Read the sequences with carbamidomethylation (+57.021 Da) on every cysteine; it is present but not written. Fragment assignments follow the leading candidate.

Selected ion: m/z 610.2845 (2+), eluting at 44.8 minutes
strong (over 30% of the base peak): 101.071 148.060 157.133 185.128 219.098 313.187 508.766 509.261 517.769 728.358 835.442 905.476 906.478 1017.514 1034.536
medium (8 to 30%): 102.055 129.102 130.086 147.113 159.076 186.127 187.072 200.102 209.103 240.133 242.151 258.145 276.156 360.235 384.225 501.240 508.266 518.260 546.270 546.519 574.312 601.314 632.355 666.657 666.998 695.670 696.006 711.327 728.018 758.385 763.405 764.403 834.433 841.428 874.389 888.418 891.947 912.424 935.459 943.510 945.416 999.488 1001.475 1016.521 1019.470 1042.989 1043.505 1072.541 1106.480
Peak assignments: [(148.060, "y(1)"), (219.098, "y(2)"), (1106.480, "y(10)"), (758.385, "b(6)"), (1001.475, "b(9)"), (501.240, "b(9)^2"), (102.055, "E immonium")]
Leading candidate: LSKENWGADAE - fairly confident, 90%
Molecular formula: C52H78N14O20 | Error: +2.3 ppm | Cleavages seen: 4 of 10 | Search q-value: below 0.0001 | Protein match: Pyruvate:ferredoxin (Flavodoxin) oxidoreductase (nifJ, A0A3E4KQ17) | Residues: 1175-1185 | Residues the ladder does not order: S2-W6, G7-D9
Probably co-isolated: ALQAAMDKIEK [z=2] - y(1) 147.113, b(2) 185.128, y(2) 276.156, b(3) 313.187, b(4) 384.225, y(6) 763.405, y(8) 905.476

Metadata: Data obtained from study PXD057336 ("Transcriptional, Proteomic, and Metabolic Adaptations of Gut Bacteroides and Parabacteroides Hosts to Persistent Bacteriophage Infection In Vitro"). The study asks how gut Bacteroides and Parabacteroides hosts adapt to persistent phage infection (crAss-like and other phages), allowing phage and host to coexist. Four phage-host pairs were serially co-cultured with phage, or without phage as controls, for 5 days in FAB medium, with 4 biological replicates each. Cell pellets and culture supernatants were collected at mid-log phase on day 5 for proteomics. The peptides come from proteins digested with trypsin. Fragmentation: HCD; instrument: Orbitrap Exploris 480.